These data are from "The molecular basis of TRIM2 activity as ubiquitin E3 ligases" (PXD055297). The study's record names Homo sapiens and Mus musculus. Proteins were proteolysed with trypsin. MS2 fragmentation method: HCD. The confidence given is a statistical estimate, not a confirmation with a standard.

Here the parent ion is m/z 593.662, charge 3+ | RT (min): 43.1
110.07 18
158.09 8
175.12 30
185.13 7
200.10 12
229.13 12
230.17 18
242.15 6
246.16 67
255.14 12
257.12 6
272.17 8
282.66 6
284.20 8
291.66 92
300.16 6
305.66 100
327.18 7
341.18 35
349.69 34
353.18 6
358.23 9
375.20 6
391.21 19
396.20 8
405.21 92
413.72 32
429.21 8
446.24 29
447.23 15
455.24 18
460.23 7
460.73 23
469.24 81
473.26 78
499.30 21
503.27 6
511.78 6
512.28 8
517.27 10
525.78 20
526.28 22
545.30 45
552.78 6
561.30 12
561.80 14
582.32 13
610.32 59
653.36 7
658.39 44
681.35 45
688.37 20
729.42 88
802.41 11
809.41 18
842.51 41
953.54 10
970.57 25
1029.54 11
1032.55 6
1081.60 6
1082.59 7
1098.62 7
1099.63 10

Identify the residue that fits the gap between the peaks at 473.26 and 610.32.
The residue matching the gap of 137.06 is histidine (H), residue mass 137.06.

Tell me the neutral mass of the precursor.
It is 1777.964 Da, since (m/z − 1.00728) × 3 gives that value.

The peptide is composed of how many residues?
The peptide has 14 residues.

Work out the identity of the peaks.
immonium H = 110.07, y1-NH3+ = 158.09, y1+ = 175.12, internal LA = 185.13, internal AQ = 200.10, y2-NH3+ = 229.13, cleaved tag = 230.17, internal QL = 242.15, y2+ = 246.16, internal QQ = 257.12, internal AIV = 284.20, internal VAE = 300.16, b3++ = 305.66, b4++ = 341.18, b1+ = 358.23, y3+ = 375.20, b5-H2O++ = 396.20, b5++ = 405.21, y4-NH3+ = 429.21, y4+ = 446.24, b2-H2O+ = 455.24, b6-H2O++ = 460.23, b6-NH3++ = 460.73, b6++ = 469.24, b2+ = 473.26, b7-NH3++ = 517.27, b7++ = 525.78, b7++ isotope = 526.28, y5+ = 545.30, b8-NH3++ = 552.78, b8++ = 561.30, b8++ isotope = 561.80, a3+ = 582.32, b3+ = 610.32, a4+ = 653.36, y6+ = 658.39, b4+ = 681.35, y7+ = 729.42, b5+ = 809.41, y8+ = 842.51, y9-NH3+ = 953.54, y9+ = 970.57, b7-H2O+ = 1032.55, y10-NH3+ = 1081.60

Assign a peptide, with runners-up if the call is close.
(+229.16)-QDHAQQLAIVAEAR
How sure: secure, 99%
Close rivals: none

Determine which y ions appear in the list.
y1, y2, y3, y4, y5, y6, y7, y8 and y9.